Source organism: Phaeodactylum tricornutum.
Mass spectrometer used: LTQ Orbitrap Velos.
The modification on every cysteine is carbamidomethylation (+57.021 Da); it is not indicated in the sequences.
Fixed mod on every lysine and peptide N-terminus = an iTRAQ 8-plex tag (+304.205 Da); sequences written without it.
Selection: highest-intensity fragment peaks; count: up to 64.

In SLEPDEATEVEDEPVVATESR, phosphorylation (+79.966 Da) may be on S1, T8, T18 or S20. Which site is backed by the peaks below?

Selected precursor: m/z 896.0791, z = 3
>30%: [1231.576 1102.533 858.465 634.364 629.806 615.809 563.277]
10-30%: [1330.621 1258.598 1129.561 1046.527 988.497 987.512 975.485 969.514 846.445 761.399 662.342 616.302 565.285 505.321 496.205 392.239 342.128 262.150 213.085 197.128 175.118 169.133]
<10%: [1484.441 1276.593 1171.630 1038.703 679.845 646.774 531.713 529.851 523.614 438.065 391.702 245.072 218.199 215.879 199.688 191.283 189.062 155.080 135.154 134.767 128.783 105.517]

With the modification on T8 there is a fit to b3 at 634.364, b5 at 846.445 and b6 at 975.485; with it on S1 there is not. ion(s): y8 at 858.465, y10 at 1102.533 and y11 at 1231.576 | fits: T8 | does not fit: T18. T8, not S20, is consistent with y8 at 858.465, y10 at 1102.533 and y11 at 1231.576. The site is T8, and the peptide is written SLEPDEAT[Phospho]EVEDEPVVATESR.

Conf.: high
Explained peaks:
internal-PV-CO	169.13
y1	175.12
internal-PV	197.13
internal-PD	213.09
internal-DE	245.07
y2	262.15
internal-EPD	342.13
b1	392.24
b2	505.32
y5	563.28
y11²⁺	616.30
b3	634.36
y6	662.34
y7	761.40
b5	846.45
y8	858.47
y9-H2O	969.51
b6	975.49
y9	987.51
b7	1046.53
y10	1102.53
b8-H3PO4	1129.56
y11	1231.58
b9-H3PO4	1258.60
y12	1330.62